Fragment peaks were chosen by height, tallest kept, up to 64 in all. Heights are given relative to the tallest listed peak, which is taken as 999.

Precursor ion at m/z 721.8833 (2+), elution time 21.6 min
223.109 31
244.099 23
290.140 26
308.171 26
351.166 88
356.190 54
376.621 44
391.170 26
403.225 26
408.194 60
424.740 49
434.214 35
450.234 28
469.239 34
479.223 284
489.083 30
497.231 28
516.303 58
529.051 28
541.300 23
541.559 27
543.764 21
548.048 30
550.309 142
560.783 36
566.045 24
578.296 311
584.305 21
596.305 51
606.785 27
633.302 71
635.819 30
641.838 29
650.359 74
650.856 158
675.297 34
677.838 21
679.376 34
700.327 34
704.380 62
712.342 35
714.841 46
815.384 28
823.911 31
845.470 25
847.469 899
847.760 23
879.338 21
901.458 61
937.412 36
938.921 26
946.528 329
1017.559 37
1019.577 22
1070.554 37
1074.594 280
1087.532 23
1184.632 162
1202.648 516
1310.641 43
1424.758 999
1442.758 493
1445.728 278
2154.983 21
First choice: unassigned

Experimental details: The study covers Caenorhabditis elegans and Homo sapiens. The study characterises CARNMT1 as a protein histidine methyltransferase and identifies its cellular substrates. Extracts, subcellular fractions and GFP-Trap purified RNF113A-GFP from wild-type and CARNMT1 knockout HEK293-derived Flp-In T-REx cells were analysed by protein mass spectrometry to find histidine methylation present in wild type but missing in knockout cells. Acetone-precipitated or gel-excised proteins, reduced/alkylated, trypsin or Lys-C digested, ZipTip C18 cleanup; nanoElute C18 Aurora column, 30 min gradient, timsTOF Pro DDA top 10. The sample: strain: Flp-In T-REx 293 (HEK293-derived). Proteolysis: trypsin. The experiment used timsTOF Pro as its mass spectrometer.